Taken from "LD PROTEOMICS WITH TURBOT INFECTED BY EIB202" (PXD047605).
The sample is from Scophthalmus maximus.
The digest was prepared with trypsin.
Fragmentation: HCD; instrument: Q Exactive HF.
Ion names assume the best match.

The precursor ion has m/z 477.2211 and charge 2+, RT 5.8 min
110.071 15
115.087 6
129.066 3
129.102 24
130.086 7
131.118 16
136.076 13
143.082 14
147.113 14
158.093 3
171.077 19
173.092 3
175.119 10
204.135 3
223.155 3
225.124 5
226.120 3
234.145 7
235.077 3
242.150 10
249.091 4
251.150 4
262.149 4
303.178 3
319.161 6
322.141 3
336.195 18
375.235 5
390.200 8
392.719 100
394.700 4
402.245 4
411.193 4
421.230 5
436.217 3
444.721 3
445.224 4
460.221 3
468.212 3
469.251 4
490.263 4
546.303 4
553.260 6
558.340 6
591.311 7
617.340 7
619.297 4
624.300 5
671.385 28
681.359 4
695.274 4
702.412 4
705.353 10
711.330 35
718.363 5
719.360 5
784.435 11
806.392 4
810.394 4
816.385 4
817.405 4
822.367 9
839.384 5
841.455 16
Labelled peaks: 175.119: y1, 262.149: y2, 375.235: y3, 490.263: y4, 591.311: y5, 705.353: y6, 249.091: b2, 158.093: y1-NH3, 394.700: y7-H2O^2, 445.224: p-CH4SO^2, 468.212: p-H2O^2
Possible sequences:
1. M[Oxidation]TNTDLSR - good
Modifications: oxidation on M1
Calculated mass: 952.4284 Da
Share of listed intensity explained: 10%
Cleavages seen: 6 of 7
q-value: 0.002
Observed mass: 952.428 Da
Likely interfering peptide: LQSAYAGDK, charge 2, m/z 476.74; its peaks: 147.113: y1, 242.150: b2, 319.161: y3, 390.200: y4, 553.260: y5, 624.300: y6, 711.330: y7, 839.384: y8